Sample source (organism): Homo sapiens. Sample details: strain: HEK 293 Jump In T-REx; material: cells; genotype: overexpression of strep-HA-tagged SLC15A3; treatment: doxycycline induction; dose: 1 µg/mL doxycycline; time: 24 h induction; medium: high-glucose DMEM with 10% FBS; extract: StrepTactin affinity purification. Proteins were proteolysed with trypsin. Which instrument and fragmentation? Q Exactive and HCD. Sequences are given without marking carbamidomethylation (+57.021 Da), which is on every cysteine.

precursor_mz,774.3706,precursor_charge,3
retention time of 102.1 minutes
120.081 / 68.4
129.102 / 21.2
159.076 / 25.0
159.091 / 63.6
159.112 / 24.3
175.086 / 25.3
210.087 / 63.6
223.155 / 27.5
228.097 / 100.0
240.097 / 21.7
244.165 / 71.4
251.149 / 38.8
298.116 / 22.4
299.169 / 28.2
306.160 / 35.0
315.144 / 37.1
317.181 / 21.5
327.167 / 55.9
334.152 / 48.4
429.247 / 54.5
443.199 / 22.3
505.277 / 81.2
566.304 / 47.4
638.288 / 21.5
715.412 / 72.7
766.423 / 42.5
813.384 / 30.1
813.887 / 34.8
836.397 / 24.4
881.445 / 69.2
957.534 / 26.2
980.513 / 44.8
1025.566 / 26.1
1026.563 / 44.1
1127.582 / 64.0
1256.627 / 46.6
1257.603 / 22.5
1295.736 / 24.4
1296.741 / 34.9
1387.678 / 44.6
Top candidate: ASSVFWQQMEFVDSLHGQPK (0.99)
Modifications: none | Chemical formula: C105H153N27O31S | Precursor error: -2.0 ppm | Intensity explained: 64% | Cleavages seen: 10 of 19 | From protein: Metalloendopeptidase OMA1, mitochondrial (OMA1, Q96E52) | Position in protein: 412-431 | Order not fixed by the main ion series: A1-S2, S3-Q8, S14-L15, G17-Q18, P19-K20
Fragment annotation:
ion	m/z
y2	244.165
y4	429.247
y5	566.304
y7	766.423
y8	881.445
y9	980.513
y10	1127.582
y11	1256.627
y12	1387.678
b2	159.076
y1-18	129.102
y14-18(2+)	813.384
y14-17(2+)	813.887
b3-18	228.097
b4-18	327.167
internal LH-28	223.155
internal LH	251.149
internal FW-28	306.160
internal WQ	315.144
internal FW	334.152
F immonium	120.081
W immonium	159.091